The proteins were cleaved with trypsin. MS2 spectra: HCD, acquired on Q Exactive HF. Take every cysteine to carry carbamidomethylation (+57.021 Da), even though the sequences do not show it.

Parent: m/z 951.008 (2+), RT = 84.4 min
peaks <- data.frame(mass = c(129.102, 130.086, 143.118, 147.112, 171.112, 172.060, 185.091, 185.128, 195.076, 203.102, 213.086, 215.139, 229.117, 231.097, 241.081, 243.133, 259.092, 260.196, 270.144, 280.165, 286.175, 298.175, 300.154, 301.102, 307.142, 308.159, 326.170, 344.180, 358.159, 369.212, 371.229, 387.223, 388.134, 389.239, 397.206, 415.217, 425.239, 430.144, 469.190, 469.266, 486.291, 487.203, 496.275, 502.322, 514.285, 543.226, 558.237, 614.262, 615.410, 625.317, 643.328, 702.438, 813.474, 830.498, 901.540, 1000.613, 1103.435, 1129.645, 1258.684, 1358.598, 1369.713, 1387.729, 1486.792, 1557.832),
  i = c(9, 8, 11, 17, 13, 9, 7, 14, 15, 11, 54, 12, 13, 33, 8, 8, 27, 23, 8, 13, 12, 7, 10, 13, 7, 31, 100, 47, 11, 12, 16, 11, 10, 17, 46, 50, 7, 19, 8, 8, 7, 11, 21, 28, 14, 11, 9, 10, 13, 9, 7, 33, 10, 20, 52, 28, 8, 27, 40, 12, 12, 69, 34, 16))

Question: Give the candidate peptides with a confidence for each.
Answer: ETLAVEEEVAQSLLELK
P(correct): 99%

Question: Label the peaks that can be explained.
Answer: b_3-H2O at 326.170 | y_12 at 1387.729 | b_2-H2O at 213.086 | y_8 at 901.540 | b_4 at 415.217 | b_3 at 344.180 | b_4-H2O at 397.206 | y_11 at 1258.684 | y_13 at 1486.792 | b_2 at 231.097 | y_6 at 702.438 | y_4 at 502.322 | y_10 at 1129.645 | int(EE) at 259.092 | y_2 at 260.196 | b_5-H2O at 496.275 | y_7 at 830.498 | y_1 at 147.112 | y_3 at 389.239 | y_3-H2O at 371.229 | y_14 at 1557.832 | int(LA) at 185.128 | b_5 at 514.285 | int(VE) at 229.117 | y_5 at 615.410 | int(AV) at 171.112 | int(TLA) at 286.175 | int(TL) at 215.139 | y_12-H2O at 1369.713 | int(AV-CO) at 143.118 | int(VEEE) at 487.203 | a_2 at 203.102 | a_4 at 387.223 | int(VEE) at 358.159 | y_7-NH3 at 813.474 | int(AVE) at 300.154 | int(EEE) at 388.134 | b_6-H2O at 625.317 | y_1-H2O at 129.102 | int(LE) at 243.133 | int(EE-H2O) at 241.081 | y_1-NH3 at 130.086 | b_6 at 643.328 | a_5 at 486.291

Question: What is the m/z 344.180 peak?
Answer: m/z 344.180 represents b_3, namely the first 3 residues (ETL), charge 1+.

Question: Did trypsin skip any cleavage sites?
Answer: No.

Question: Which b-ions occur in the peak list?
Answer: b2, b3, b4, b5 and b6.